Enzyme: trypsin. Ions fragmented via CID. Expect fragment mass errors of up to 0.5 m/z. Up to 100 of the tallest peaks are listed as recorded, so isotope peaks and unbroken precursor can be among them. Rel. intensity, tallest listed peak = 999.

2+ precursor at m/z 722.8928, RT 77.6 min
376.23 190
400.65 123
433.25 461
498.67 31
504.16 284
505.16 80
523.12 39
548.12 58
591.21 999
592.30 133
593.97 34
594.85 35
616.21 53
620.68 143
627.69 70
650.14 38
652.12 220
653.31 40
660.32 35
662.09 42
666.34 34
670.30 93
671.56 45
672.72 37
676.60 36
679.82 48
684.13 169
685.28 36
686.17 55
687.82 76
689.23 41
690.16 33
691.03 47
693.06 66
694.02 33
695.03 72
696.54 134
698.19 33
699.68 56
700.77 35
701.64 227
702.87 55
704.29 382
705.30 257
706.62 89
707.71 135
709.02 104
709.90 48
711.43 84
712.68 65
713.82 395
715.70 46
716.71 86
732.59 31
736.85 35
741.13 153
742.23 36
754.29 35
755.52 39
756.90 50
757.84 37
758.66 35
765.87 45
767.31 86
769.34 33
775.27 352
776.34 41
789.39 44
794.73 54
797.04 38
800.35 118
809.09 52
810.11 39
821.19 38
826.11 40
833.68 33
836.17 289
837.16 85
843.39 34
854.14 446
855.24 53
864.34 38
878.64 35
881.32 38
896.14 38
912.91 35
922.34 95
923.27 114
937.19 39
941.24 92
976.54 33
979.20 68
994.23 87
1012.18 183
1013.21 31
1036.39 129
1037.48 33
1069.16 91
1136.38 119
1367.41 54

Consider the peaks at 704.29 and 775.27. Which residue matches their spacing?
With a residue mass of 71.04, alanine (A) matches the gap of 70.98.

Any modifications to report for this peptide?
Yes; a TMT 6/10/11-plex tag on K13.

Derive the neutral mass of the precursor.
First m/z − 1.00728, then × 2: 1443.771 Da.

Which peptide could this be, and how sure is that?
GFGFGGFAISAGK[+229.1629]
Estimated probability: 99%

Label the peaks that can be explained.
y1 (376.23) | y2 (433.25) | y3 (504.16) | y3 M+1 (505.16) | b6 (523.12) | y4 (591.21) | y11^2 (620.68) | b7-H2O (652.12) | b7-H2O M+1 (653.31) | y5 (704.29) | precursor-H2O^2 (713.82) | b8 (741.13) | b8 M+1 (742.23) | y6 (775.27) | y6 M+1 (776.34) | b9-H2O (836.17) | b9-H2O M+1 (837.16) | b9 (854.14) | b9 M+1 (855.24) | y7 (922.34) | b10-H2O (923.27) | b10 (941.24) | b11-H2O (994.23) | b11 (1012.18) | b11 M+1 (1013.21) | y9 (1036.39) | y9 M+1 (1037.48)

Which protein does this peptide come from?
ATP-dependent RNA helicase DDX42 (Ddx42, Q810A7), residues 13 to 25.

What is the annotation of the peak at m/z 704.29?
The m/z 704.29 peak is y5, meaning the last 5 residues (ISAGK), charge 1+.

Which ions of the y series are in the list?
y1, y2, y3, y4, y5, y6, y7, y9 and y11.

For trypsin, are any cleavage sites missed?
None were missed.